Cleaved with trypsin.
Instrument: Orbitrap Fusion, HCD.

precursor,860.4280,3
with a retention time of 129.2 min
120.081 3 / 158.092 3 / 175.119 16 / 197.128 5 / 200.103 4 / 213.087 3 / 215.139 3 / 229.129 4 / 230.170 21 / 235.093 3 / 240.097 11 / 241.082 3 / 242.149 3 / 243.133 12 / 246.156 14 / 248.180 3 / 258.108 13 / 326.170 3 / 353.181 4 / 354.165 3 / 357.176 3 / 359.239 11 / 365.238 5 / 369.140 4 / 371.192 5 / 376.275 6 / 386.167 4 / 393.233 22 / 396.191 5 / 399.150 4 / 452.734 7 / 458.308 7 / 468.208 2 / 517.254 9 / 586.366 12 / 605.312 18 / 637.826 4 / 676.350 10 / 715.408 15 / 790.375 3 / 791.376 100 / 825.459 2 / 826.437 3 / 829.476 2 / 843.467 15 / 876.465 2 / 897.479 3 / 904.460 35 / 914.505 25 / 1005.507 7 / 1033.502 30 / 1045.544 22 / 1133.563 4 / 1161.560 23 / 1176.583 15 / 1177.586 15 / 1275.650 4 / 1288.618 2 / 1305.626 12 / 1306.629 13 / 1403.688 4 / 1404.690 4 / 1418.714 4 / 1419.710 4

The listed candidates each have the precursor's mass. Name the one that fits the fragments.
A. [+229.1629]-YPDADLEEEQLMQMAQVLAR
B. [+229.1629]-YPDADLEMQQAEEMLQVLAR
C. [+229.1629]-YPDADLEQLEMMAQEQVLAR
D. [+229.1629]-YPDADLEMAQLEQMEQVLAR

C.

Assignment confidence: 99%
Labelled peaks:
y(1)-NH3	158.092
y(1)	175.119
internal AQ	200.103
internal PD	213.087
internal LE-CO	215.139
y(2)-NH3	229.129
tag ion	230.170
internal EQ-H2O	240.097
internal QL	242.149
internal LE	243.133
y(2)	246.156
internal EQ	258.108
internal LEQ-H2O	353.181
internal EQV	357.176
y(3)	359.239
a(1)	365.238
internal LEQ	371.192
internal QEQ	386.167
b(1)	393.233
internal PDAD	399.150
y(4)	458.308
y(5)	586.366
b(3)	605.312
b(4)	676.350
y(6)	715.408
b(5)	791.376
y(7)-H2O	825.459
y(7)-NH3	826.437
y(7)	843.467
a(6)	876.465
y(8)-NH3	897.479
b(6)	904.460
y(8)	914.505
a(7)	1005.507
b(7)	1033.502
y(9)	1045.544
a(8)	1133.563
b(8)	1161.560
y(10)	1176.583
y(10)+i	1177.586
y(11)	1305.626
y(11)+i	1306.629
b(10)	1403.688
b(10)+i	1404.690
y(12)	1418.714
y(12)+i	1419.710